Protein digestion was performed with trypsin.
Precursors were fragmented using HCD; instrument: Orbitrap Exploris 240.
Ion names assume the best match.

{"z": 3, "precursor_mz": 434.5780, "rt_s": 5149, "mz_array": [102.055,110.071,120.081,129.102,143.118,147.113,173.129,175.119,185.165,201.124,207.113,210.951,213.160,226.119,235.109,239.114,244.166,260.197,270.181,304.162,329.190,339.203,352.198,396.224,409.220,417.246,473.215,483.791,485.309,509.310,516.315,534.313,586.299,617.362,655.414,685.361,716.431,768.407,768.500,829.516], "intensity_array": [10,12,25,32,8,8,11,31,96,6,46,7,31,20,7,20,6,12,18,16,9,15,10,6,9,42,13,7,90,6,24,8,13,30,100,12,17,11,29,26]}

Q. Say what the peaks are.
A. 102.055 immonium E; 110.071 immonium H; 120.081 immonium F; 175.119 y1; 207.113 a2; 235.109 b2; 304.162 y2; 352.198 internal THL; 417.246 y3; 473.215 b4; 483.791 y8++; 516.315 y4; 534.313 y9++; 586.299 b5; 617.362 y5; 685.361 b6; 716.431 y6; 768.407 b7-H2O; 829.516 y7

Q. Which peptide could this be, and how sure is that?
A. SFTHLVTVLER [99%]